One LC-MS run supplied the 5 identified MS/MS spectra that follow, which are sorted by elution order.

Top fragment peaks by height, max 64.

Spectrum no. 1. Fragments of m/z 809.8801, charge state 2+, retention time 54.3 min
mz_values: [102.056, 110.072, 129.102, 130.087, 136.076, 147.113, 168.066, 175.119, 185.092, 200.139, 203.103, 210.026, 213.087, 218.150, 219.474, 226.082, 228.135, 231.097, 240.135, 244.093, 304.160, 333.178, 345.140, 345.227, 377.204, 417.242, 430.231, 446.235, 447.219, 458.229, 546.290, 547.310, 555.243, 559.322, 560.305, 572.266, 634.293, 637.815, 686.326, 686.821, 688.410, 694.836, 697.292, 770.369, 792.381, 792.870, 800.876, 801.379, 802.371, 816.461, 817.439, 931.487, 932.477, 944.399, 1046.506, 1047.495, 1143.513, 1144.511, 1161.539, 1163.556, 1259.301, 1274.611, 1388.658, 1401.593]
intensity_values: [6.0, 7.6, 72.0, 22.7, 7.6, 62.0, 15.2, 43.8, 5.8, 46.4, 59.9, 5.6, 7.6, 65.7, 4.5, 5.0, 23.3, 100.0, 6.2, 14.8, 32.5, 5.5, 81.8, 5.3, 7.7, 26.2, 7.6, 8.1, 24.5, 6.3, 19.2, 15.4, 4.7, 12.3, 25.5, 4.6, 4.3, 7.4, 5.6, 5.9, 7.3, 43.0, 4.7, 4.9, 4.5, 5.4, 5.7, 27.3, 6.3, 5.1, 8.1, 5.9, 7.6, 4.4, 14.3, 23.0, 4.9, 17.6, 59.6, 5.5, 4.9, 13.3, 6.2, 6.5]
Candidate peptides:
#1 TENLNDDEKLNN(+0.98)AK	firm
Source protein: Plastin-2 (LCP1, P13796); Order not shown by the fragments: T1-E2, E8-K9
Assigned peaks: [(102.056, "immonium E"), (129.102, "y(1)-H2O"), (130.087, "y(1)-NH3"), (147.113, "y(1)"), (200.139, "y(2)-H2O"), (203.103, "a(2)"), (213.087, "b(2)-H2O"), (218.150, "y(2)"), (226.082, "internal EN-H2O"), (228.135, "internal NL"), (231.097, "b(2)"), (244.093, "internal EN"), (333.178, "y(3)"), (345.140, "b(3)"), (430.231, "a(4)"), (447.219, "y(4)"), (458.229, "b(4)"), (555.243, "b(5)-NH3"), (560.305, "y(5)"), (572.266, "b(5)"), (637.815, "y(11)(2+)"), (686.326, "y(12)-NH3(2+)"), (686.821, "y(12)-NH3(2+) iso1"), (694.836, "y(12)(2+)"), (800.876, "p-H2O(2+)"), (801.379, "p-NH3(2+)"), (817.439, "y(7)"), (932.477, "y(8)"), (1047.495, "y(9)"), (1143.513, "y(10)-H2O"), (1144.511, "y(10)-NH3"), (1161.539, "y(10)"), (1274.611, "y(11)"), (1388.658, "y(12)"), (1401.593, "b(12)")]

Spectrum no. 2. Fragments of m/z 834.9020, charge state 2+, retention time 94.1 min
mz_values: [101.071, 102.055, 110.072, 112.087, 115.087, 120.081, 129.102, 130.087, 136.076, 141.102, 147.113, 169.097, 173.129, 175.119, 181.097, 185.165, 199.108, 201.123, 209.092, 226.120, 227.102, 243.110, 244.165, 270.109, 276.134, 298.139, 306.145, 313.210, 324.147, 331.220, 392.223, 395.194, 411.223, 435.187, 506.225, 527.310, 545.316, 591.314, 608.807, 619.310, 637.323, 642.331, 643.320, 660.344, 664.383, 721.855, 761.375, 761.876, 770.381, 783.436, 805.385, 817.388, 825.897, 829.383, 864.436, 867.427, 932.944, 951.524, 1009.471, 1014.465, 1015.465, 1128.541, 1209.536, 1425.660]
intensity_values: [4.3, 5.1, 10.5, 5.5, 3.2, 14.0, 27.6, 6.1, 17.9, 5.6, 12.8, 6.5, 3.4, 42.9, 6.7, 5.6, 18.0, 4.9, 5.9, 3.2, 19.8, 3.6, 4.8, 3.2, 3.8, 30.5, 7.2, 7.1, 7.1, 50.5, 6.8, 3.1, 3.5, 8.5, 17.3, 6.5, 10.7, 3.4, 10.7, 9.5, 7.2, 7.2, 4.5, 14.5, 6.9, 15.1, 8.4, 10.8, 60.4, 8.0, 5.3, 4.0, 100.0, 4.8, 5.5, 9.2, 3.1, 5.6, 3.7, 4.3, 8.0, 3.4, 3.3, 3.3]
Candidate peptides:
#1 EPPEAIWADDVDRR	firm
Source protein: Pyruvate kinase PKLR (PKLR, P30613); Order not shown by the fragments: P3-E4, A5-I6, W7-D9, V11-D12
Assigned peaks: [(102.055, "a(1)"), (112.087, "immonium R-NH3"), (175.119, "y(1)"), (199.108, "a(2)"), (209.092, "b(2)-H2O"), (227.102, "b(2)"), (298.139, "internal PEA"), (306.145, "b(3)-H2O"), (313.210, "y(2)-H2O"), (331.220, "y(2)"), (395.194, "internal PPEA"), (411.223, "internal PEAI"), (435.187, "b(4)-H2O"), (506.225, "b(5)-H2O"), (527.310, "y(4)-H2O"), (545.316, "y(4)"), (608.807, "y(10)(2+)"), (619.310, "b(6)-H2O"), (637.323, "b(6)"), (642.331, "y(5)-H2O"), (643.320, "y(5)-NH3"), (660.344, "y(5)"), (721.855, "y(12)(2+)"), (761.375, "y(13)-H2O(2+)"), (761.876, "y(13)-H2O(2+) iso1"), (770.381, "y(13)(2+)"), (805.385, "b(7)-H2O"), (825.897, "p-H2O(2+)"), (829.383, "y(7)-NH3"), (1009.471, "b(9)"), (1015.465, "y(8)-NH3"), (1128.541, "y(9)-NH3")]

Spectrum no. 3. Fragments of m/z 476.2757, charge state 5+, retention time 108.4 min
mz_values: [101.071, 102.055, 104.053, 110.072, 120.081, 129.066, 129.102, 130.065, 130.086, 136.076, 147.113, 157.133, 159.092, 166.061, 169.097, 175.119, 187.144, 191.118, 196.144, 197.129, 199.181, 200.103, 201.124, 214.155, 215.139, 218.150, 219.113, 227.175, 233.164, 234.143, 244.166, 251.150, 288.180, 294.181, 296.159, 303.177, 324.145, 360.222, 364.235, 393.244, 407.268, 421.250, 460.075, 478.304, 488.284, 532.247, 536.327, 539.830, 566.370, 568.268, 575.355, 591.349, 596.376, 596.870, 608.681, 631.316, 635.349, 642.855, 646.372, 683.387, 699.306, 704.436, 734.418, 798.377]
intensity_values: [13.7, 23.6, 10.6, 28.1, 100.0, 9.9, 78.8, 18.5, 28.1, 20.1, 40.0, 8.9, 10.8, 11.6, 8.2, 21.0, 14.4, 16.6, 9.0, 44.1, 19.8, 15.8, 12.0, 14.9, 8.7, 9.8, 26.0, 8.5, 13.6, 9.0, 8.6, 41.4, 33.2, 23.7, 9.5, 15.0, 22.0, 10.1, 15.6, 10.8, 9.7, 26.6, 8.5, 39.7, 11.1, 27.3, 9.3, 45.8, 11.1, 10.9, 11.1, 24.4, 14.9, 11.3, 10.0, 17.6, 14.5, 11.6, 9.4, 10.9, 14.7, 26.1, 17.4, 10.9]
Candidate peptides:
#1 QLAQIKEM(+15.99)VELPLRHPALFK	good
Source protein: Transitional endoplasmic reticulum ATPase (VCP, P55072); Order not shown by the fragments: Q1-Q4, K6-E10, P12-H15
Assigned peaks: [(101.071, "a(1)"), (102.055, "immonium E"), (104.053, "immonium M"), (110.072, "immonium H"), (120.081, "immonium F"), (129.102, "y(1)-H2O"), (130.086, "y(1)-NH3"), (147.113, "y(1)"), (214.155, "a(2)"), (288.180, "y(5)(2+)"), (294.181, "y(2)"), (296.159, "b(3)-NH3"), (360.222, "y(9)(3+)"), (407.268, "y(3)"), (478.304, "y(4)"), (536.327, "b(5)-H2O"), (539.830, "y(9)(2+)"), (575.355, "y(5)"), (596.376, "y(10)(2+)"), (608.681, "y(15)(3+)"), (646.372, "y(16)(3+)")]

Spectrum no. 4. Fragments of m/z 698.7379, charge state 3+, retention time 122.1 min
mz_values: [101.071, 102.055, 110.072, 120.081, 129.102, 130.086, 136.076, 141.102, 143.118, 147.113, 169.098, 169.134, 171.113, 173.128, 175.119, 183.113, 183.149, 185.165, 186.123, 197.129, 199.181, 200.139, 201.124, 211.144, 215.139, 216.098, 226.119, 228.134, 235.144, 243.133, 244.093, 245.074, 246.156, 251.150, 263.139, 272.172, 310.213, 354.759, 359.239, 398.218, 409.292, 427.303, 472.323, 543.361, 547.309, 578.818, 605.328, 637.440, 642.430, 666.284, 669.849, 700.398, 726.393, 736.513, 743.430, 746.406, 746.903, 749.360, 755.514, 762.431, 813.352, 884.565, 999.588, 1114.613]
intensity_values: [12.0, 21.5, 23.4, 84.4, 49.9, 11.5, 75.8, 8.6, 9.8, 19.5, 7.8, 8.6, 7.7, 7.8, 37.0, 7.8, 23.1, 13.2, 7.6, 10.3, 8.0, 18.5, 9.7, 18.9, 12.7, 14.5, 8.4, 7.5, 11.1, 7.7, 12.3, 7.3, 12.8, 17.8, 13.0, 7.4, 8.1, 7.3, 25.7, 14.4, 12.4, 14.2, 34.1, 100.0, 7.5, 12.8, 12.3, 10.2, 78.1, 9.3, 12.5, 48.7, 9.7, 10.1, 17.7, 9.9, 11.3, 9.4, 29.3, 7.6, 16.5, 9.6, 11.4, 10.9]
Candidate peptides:
#1 KGKLPIVNEDDELVAIIAR selected as M+1	good
Source protein: Inosine-5'-monophosphate dehydrogenase 2 (IMPDH2, P12268); Order not shown by the fragments: K1-G2, K3-L4, P5-I6, N8-E9
Assigned peaks: [(102.055, "immonium E"), (169.098, "b(2)-NH3"), (175.119, "y(1)"), (186.123, "b(2)"), (246.156, "y(2)"), (310.213, "internal PIV"), (359.239, "y(3)"), (409.292, "b(4)-H2O"), (427.303, "b(4)"), (472.323, "y(4)"), (543.361, "y(5)"), (605.328, "b(11)(2+)"), (637.440, "b(6)"), (642.430, "y(6)"), (669.849, "b(12)(2+)"), (726.393, "b(13)(2+)"), (736.513, "b(7)"), (755.514, "y(7)"), (884.565, "y(8)"), (999.588, "y(9)"), (1114.613, "y(10)")]

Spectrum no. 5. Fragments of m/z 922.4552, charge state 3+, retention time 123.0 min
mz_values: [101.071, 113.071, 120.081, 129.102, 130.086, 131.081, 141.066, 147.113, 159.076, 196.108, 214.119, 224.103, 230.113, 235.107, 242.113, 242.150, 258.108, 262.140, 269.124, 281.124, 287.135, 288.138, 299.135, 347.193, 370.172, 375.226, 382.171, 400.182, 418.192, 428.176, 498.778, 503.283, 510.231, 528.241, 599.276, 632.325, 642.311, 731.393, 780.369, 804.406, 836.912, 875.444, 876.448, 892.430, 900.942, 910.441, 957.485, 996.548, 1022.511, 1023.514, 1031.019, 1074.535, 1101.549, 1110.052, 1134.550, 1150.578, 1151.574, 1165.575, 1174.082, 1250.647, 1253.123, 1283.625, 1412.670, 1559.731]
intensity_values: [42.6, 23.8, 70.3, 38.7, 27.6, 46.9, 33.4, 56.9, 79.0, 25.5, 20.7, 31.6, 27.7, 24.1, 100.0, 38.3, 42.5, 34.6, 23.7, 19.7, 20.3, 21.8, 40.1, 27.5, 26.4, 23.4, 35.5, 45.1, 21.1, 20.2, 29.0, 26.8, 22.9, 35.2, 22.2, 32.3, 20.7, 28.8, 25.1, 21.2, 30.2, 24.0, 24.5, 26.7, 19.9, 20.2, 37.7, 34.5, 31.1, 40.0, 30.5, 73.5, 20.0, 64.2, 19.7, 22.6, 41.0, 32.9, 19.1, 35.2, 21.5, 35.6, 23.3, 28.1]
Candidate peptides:
#1 GTTGTQASFLQLFEGDDHKVEQLDK selected as M+1	good
Source protein: Adenylosuccinate lyase (ADSL, P30566); Order not shown by the fragments: G1-T2, G4-T5, G15-D17, H18-K19
Assigned peaks: [(101.071, "immonium Q"), (120.081, "immonium F"), (129.102, "y(1)-H2O"), (130.086, "y(1)-NH3"), (131.081, "a(2)"), (141.066, "b(2)-H2O"), (147.113, "y(1)"), (159.076, "b(2)"), (230.113, "internal TQ"), (235.107, "internal SF"), (242.113, "b(3)-H2O"), (242.150, "internal LQ"), (258.108, "internal EQ"), (262.140, "y(2)"), (269.124, "internal GTQ-H2O"), (287.135, "internal GTQ"), (299.135, "b(4)-H2O"), (375.226, "y(3)"), (400.182, "b(5)-H2O"), (418.192, "b(5)"), (498.778, "y(8)(2+)"), (503.283, "y(4)"), (528.241, "b(6)-H2O"), (599.276, "b(7)-H2O"), (632.325, "y(5)"), (642.311, "y(11)(2+)"), (731.393, "y(6)"), (780.369, "y(13)(2+)"), (836.912, "y(14)(2+)"), (892.430, "y(15)-NH3(2+)"), (900.942, "y(15)(2+)"), (957.485, "y(16)(2+)"), (996.548, "y(8)"), (1022.511, "y(17)-NH3(2+)"), (1031.019, "y(17)(2+)"), (1074.535, "y(18)(2+)"), (1101.549, "y(19)-NH3(2+)"), (1110.052, "y(19)(2+)"), (1165.575, "y(20)-NH3(2+)"), (1174.082, "y(20)(2+)"), (1253.123, "y(22)(2+)"), (1283.625, "y(11)"), (1412.670, "y(12)"), (1559.731, "y(13)")]

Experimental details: The sample was prepared from Homo sapiens. Recorded for this sample: strain: primary erythroid progenitor (CFU-E) cells; material: whole cell lysate; clinical group: healthy donor; treatment: unstimulated, growth factor deprived; method: label-free LC-MS/MS, Q Exactive. Digest: trypsin. Fragmentation: HCD.